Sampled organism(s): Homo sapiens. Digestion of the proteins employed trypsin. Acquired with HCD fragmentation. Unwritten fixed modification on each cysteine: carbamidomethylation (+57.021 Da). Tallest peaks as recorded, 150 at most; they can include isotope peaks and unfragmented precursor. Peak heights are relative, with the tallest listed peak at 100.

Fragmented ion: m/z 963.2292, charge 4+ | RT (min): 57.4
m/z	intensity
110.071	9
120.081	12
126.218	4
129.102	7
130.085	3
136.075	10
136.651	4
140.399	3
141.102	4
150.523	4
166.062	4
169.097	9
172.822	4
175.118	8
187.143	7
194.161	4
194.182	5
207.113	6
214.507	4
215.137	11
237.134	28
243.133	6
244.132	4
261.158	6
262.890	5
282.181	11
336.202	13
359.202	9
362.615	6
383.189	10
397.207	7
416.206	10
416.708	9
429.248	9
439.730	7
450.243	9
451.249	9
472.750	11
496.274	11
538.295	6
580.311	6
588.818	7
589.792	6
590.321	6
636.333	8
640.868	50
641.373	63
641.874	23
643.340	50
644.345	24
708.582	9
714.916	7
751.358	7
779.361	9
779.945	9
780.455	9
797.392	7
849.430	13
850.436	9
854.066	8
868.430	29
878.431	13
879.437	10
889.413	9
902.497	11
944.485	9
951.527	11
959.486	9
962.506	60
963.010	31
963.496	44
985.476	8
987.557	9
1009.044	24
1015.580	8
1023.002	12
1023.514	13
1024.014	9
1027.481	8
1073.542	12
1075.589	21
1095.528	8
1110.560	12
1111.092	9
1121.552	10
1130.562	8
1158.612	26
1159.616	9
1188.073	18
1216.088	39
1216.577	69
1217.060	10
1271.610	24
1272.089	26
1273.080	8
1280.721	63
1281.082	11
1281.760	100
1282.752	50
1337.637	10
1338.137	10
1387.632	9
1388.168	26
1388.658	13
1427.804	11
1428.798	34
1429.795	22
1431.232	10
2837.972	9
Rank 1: VHVNPSQSLLTLEGDDVETFN[+0.9840]HALQHVAYMNTLR
Estimated confidence: outside chance
Alternatives: VHVNPSQSLLTLEGDDVETFNHALQHVAYMNTLR selected as M+1, outside chance; VHVNPSQSLLTLEGDDVETFNHALQ[+0.9840]HVAYMNTLR, outside chance
Protein's organism: Homo sapiens
Annotation for the first candidate: y1 = 175.12; y6 = 797.39; y7 = 868.43; y19²⁺ = 1130.56; y20²⁺ = 1188.07; y21²⁺ = 1216.58; y22²⁺ = 1281.08; y23²⁺ = 1337.64; y24²⁺ = 1388.17; b2 = 237.13; b3 = 336.20; b4 = 450.24; b8 = 849.43; b10 = 1075.59; b10²⁺ = 538.30; b11²⁺ = 588.82; y19-H2O²⁺ = 1121.55; y22-H2O²⁺ = 1272.09; b8-H2O²⁺ = 416.21; b9-H2O = 944.49; b9-H2O²⁺ = 472.75; b11-H2O = 1158.61; b11-NH3²⁺ = 580.31; imm. H = 110.07; imm. F = 120.08; imm. Y = 136.08; b8-H2O²⁺+i = 416.71; b8+i = 850.44; b11-H2O+i = 1159.62; y23²⁺+i = 1338.14